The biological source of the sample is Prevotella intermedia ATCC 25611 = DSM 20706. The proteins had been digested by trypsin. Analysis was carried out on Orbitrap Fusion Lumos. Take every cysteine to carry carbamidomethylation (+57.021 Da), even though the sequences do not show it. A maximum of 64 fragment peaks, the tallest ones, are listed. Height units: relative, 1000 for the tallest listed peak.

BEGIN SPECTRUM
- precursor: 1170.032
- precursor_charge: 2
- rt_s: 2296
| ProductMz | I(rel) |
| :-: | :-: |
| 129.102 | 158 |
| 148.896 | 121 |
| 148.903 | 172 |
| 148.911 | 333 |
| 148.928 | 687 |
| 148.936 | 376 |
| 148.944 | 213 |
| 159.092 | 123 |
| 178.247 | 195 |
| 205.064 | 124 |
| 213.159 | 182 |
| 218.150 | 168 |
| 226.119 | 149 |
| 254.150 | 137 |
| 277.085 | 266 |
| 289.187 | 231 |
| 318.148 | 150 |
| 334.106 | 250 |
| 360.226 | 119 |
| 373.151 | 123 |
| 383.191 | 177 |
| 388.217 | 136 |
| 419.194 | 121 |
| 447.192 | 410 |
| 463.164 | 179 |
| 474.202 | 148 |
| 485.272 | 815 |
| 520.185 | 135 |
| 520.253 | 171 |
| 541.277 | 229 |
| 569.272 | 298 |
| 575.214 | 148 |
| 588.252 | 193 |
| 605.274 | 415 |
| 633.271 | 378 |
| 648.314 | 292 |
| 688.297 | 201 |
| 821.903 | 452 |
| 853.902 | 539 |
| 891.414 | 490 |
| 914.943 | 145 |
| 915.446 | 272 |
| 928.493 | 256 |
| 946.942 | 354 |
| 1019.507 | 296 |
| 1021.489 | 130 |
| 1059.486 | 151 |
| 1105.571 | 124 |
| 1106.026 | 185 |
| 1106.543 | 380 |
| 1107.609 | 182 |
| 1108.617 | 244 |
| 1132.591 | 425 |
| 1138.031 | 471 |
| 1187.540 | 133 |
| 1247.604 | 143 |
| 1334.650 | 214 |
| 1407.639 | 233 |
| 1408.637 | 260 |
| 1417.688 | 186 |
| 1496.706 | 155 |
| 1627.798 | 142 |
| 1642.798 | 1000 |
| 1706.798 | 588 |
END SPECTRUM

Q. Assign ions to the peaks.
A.
ion	m/z
y2 +AK	218.15
y3 +A	289.19
y4 +A	360.23
y5 +C	520.25
y6 +Q	648.31
y8 +GW	891.41
y9 +K	1019.51
y10 +L	1132.59
y12 +SD	1334.65
y15 +PQM(ox)	1706.80
y15^2	853.90
y16^2 +W	946.94
b3 +LGM(ox)	318.15
b4 +E	447.19
b5 +W	633.27
y1-H2O	129.10
y13-CH4SO	1417.69
y15-CH4SO	1642.80
y15-CH4SO^2	821.90
y16-CH4SO^2	914.94
b3-CH4SO	254.15
b4-CH4SO	383.19
b5-CH4SO	569.27
a4	419.19
a5	605.27
precursor-CH4SO^2	1138.03
int GM(ox)E	334.11
int PQM(ox)	373.15
int M(ox)EW	463.16
int GM(ox)EW	520.19
int PQM(ox)SD	575.21
int PQM(ox)SDL	688.30
imm W	159.09
y16-CH4SO^2 M+1	915.45

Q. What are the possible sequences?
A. LGM(ox)EWPQM(ox)SDLKGWQCAAAK
P(correct): 99%
Other contenders: none in contention